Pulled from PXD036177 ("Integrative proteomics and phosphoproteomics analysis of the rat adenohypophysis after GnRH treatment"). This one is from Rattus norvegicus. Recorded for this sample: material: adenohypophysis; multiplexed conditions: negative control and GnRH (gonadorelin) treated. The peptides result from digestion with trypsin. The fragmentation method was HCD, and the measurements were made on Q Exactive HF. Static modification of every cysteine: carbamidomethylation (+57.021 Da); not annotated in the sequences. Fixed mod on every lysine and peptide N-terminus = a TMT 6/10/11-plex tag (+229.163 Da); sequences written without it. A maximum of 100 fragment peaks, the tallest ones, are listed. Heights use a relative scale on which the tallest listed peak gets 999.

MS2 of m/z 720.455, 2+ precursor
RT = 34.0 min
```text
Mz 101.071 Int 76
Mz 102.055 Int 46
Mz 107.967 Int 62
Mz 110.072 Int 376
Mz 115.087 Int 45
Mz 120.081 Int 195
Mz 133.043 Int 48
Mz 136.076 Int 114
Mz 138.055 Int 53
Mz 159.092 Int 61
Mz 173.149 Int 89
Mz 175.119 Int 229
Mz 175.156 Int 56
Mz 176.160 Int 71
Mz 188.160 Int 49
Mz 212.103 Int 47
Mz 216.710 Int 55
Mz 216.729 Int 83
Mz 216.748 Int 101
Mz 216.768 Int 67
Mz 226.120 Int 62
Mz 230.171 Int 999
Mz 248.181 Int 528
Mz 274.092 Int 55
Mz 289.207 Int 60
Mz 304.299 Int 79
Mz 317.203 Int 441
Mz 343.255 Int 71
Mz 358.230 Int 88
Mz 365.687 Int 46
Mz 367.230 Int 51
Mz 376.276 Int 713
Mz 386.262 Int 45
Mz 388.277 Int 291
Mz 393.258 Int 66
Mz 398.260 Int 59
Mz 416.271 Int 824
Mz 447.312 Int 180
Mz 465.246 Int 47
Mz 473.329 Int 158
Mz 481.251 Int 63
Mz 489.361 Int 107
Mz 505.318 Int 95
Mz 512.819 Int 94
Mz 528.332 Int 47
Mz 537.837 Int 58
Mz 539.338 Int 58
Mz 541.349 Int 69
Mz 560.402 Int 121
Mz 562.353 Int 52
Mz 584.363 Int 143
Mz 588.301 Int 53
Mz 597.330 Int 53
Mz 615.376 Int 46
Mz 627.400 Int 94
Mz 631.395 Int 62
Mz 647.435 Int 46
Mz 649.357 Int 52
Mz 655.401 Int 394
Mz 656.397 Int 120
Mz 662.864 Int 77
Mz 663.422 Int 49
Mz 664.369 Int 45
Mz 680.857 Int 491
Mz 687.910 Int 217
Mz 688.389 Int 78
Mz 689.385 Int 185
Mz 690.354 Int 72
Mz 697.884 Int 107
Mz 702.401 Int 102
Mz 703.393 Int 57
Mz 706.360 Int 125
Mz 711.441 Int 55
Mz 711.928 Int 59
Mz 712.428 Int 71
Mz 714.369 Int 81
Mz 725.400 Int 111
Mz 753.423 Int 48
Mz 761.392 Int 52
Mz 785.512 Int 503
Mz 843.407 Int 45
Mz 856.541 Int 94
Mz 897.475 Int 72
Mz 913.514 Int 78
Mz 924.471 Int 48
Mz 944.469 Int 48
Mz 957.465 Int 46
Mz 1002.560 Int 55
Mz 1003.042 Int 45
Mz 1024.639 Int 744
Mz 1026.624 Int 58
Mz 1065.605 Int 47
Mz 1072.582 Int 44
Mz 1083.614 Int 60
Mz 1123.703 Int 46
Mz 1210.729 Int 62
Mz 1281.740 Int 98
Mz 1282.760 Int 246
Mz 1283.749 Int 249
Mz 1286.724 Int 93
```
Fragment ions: [(376.276, "y1"), (447.312, "y2"), (560.402, "y3"), (785.512, "y5"), (393.258, "y5++"), (856.541, "y6"), (1024.639, "y8"), (512.819, "y8++"), (1123.703, "y9"), (562.353, "y9++"), (317.203, "b1"), (416.271, "b2"), (584.363, "b4"), (655.401, "b5"), (398.260, "b2-H2O"), (289.207, "a1"), (388.277, "a2"), (627.400, "a5"), (711.441, "precursor-H2O++"), (711.928, "precursor-NH3++"), (465.246, "internal-PAAPQ"), (101.071, "immonium Q"), (230.171, "cleaved tag"), (712.428, "precursor-NH3++ isotope")]
Possible sequences:
1) SVPAAPQLAK: 99%
Elemental formula: C60[13C]8H116N14[15N]2O17
Explained intensity: 46%
Protein match: YEATS domain-containing protein 2 (Yeats2, A6JSC0)
Measured neutral mass: 1438.895 Da